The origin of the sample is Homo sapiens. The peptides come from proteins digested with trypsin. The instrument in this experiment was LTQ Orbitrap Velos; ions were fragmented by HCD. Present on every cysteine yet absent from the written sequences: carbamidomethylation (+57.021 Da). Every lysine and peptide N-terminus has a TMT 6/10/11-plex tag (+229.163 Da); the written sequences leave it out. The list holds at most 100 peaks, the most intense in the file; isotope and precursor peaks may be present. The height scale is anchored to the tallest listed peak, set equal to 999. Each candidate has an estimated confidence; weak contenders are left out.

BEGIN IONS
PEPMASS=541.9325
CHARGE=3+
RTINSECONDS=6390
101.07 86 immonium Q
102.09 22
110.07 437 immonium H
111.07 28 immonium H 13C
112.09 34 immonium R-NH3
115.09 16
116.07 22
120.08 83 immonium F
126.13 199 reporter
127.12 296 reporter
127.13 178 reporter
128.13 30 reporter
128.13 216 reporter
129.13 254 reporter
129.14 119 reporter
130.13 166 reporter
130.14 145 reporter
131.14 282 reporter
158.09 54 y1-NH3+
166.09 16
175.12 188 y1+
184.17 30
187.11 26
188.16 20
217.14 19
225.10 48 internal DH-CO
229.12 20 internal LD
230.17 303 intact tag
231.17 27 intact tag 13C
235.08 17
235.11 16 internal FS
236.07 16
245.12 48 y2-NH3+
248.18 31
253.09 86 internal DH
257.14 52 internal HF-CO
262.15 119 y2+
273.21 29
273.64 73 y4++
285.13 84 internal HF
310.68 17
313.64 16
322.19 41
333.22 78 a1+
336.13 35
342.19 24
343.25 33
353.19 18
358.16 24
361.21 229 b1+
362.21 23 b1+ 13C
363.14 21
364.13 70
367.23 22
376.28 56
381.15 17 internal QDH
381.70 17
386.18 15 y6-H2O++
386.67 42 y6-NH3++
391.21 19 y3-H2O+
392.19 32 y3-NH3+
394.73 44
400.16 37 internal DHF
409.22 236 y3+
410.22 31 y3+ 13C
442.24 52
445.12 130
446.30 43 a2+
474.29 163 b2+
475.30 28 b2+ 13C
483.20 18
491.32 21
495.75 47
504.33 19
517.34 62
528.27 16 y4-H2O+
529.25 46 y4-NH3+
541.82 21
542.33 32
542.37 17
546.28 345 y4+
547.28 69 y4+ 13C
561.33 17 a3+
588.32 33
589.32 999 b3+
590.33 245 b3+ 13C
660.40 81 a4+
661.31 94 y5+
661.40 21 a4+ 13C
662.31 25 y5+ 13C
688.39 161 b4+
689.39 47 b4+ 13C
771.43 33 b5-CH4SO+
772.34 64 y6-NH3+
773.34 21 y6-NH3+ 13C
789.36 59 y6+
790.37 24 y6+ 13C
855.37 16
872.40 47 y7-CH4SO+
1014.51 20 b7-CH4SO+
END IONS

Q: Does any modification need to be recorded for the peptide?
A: Yes - oxidation on M5.

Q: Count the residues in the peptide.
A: It contains 11 residues.

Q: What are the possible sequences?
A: MLDVM(+15.99)QDHFSR
Probability: 0.99

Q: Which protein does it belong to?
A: Clusterin (CLU, P10909), residues 172 to 182.